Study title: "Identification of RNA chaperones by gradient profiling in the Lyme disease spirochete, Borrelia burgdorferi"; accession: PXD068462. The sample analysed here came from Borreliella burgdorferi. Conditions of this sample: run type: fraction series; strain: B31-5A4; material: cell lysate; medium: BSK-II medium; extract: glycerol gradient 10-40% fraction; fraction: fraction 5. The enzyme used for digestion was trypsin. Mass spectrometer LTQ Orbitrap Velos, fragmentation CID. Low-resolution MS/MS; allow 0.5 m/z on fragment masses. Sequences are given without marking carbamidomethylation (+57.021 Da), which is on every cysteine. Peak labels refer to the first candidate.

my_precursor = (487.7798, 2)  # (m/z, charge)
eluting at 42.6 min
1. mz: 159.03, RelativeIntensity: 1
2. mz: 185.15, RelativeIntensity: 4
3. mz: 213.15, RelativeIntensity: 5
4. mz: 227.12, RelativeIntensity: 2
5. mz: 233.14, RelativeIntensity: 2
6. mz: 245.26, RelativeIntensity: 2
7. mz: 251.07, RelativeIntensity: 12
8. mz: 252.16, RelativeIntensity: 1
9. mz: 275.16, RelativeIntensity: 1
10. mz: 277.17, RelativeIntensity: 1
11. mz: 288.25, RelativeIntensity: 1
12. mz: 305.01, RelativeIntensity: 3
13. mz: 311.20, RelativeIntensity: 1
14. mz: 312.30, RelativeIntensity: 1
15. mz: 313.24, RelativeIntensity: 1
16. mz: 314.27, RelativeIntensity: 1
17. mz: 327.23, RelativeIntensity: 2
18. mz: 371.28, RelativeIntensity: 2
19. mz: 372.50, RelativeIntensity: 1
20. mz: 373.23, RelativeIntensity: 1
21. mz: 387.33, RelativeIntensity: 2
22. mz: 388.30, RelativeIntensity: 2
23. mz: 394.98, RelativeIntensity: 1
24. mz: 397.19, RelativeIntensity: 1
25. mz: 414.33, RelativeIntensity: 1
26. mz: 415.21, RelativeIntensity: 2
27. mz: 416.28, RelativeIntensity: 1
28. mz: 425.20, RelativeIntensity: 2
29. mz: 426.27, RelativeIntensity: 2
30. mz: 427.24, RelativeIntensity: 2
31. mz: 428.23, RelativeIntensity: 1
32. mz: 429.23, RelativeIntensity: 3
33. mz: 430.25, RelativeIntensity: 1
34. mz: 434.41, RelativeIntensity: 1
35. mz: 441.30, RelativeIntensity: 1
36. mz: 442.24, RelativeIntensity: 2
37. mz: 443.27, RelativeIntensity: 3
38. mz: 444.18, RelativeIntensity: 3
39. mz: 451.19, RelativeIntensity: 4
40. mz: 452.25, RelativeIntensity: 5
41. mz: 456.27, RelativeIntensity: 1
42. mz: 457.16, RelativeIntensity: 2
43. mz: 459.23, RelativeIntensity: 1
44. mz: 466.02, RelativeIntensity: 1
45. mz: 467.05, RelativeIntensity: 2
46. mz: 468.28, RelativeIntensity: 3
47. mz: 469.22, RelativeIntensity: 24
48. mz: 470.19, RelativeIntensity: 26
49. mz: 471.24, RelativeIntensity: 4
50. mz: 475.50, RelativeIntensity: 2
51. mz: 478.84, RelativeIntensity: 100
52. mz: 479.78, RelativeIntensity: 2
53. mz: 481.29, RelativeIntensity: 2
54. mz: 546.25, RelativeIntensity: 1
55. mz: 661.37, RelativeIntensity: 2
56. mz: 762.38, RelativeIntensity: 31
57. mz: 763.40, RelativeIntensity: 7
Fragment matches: 478.84 precursor-H2O^2; 762.38 y8; 763.40 y8 iso1; 213.15 b2; 185.15 a2; 429.23 b4
Call: VLTDASIAGK - 0.99
Modifications: none
Molecular formula: C42H75N11O15
Monoisotopic mass: 973.5444 Da
Cleavages seen: 2 of 9
Order taken from the database: V1-L2, T3-D4, A5-K10